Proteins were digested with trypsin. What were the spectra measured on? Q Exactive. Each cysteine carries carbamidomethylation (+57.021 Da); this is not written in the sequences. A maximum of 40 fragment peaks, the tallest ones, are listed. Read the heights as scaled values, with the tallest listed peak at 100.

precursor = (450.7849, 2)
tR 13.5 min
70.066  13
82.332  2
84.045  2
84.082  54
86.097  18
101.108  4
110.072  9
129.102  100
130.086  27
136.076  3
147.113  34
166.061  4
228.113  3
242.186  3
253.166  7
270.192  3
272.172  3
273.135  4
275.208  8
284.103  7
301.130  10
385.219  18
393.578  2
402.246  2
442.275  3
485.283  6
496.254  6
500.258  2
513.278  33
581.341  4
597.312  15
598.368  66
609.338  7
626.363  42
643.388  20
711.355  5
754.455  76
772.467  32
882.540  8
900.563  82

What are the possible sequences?
1) IRDQLKK [95%]

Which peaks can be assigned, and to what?
147.113 y1 +K, 275.208 y2 +K, 270.192 b2 +IR, 385.219 b3 +D, 513.278 b4 +Q, 626.363 b5 +L, 754.455 b6 +K, 129.102 y1-H2O, 130.086 y1-NH3, 253.166 b2-NH3, 496.254 b4-NH3, 609.338 b5-NH3, 485.283 a4, 598.368 a5, 442.275 prec-NH3²⁺, 900.563 prec, 84.045 imm Q-NH3, 84.082 imm K-NH3, 86.097 imm L/I, 101.108 imm K

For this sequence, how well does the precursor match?
m/z (calc) = 450.7849; error = 0.0 ppm.

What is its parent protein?
Alpha-mannosidase (FUT82_03790, A0AAE6ISU0, Treponema phagedenis), residues 10 to 16; the same sequence is also encoded elsewhere (other genes: 2).